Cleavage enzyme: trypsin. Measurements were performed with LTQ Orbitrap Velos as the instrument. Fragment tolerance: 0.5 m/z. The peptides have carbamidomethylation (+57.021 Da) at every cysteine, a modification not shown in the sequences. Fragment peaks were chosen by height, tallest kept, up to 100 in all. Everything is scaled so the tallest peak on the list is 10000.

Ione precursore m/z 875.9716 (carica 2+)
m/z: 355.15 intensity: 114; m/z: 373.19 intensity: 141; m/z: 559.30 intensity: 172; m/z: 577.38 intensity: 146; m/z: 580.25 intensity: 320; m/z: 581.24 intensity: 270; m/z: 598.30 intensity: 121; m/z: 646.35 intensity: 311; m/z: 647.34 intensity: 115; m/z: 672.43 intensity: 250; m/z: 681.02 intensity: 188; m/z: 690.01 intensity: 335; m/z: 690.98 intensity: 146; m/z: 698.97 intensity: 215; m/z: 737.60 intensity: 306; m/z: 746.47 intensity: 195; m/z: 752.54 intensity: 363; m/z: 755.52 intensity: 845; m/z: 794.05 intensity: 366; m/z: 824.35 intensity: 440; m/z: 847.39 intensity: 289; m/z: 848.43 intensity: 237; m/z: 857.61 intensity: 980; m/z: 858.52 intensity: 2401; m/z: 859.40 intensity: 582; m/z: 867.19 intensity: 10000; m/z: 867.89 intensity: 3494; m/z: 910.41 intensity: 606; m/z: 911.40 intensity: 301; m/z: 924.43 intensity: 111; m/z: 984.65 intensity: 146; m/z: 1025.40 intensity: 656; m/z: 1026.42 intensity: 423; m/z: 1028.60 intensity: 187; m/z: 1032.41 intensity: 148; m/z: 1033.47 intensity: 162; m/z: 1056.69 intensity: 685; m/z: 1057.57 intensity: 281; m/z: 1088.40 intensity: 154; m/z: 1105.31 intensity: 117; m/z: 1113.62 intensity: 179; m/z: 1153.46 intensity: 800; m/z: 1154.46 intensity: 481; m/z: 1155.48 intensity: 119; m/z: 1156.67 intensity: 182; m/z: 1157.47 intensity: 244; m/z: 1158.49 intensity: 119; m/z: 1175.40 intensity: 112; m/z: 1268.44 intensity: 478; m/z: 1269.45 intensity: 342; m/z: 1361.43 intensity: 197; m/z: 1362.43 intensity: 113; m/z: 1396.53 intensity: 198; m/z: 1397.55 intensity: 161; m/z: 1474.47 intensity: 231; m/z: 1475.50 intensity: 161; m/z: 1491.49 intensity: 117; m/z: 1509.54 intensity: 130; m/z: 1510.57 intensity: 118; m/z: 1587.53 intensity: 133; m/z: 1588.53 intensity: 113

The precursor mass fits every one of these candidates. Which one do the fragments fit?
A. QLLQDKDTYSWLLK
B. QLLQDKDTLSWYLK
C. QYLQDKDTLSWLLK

A (QLLQDKDTYSWLLK). How many b and y ions does each candidate match? 18 for A, 13 for B and 7 for C.

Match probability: 0.99
Peak annotations:
ion	m/z
b5-H2O	580.25
y5	646.35
y5 iso1	647.34
y11^2+	698.97
y12^2+	755.52
b7-NH3	824.35
p-H2O^2+	867.19
p-NH3^2+	867.89
y7	910.41
y7 iso1	911.40
y8	1025.40
y8 iso1	1026.42
y9	1153.46
y9 iso1	1154.46
y10	1268.44
y10 iso1	1269.45
b12-NH3	1474.47
b12-NH3 iso1	1475.50